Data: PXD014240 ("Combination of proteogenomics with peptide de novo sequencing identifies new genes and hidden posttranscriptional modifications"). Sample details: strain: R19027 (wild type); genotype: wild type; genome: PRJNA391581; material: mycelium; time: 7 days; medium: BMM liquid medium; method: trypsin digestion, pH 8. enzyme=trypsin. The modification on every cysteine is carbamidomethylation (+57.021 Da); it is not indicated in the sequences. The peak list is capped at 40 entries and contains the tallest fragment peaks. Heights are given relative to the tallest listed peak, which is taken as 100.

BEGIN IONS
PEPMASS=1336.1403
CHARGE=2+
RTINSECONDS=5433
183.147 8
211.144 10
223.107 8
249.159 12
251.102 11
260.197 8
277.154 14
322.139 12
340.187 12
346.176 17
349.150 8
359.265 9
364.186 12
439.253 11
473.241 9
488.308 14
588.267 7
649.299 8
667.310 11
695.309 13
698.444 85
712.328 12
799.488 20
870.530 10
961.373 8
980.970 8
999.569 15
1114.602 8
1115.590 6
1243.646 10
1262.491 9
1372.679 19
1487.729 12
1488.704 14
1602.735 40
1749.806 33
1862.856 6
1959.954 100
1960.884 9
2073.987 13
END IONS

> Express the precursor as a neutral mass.
2670.266 Da [(m/z − 1.00728) × 2].

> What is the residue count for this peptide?
23 amino acid residues.

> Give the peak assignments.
{"y2": 260.197, "y3": 359.265, "y4": 488.308, "y6": 698.444, "y7": 799.488, "y8": 870.530, "y9": 999.569, "y10": 1114.602, "y11": 1243.646, "y12": 1372.679, "y14": 1602.735, "y15": 1749.806, "y17": 1959.954, "y18": 2073.987, "b2": 277.154, "b3": 364.186, "b6": 712.328, "b3-18": 346.176, "b6-17": 695.309, "a2": 249.159, "internal PL": 211.144, "internal SY-28": 223.107, "internal SY": 251.102, "internal SYA": 322.139, "internal PIE": 340.187, "internal YAN": 349.150, "internal PIEV": 439.253, "internal PLFD": 473.241, "internal PLFDD": 588.267}

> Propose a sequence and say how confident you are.
- YLSYANPLFDDEEDEATPIEVLK [secure]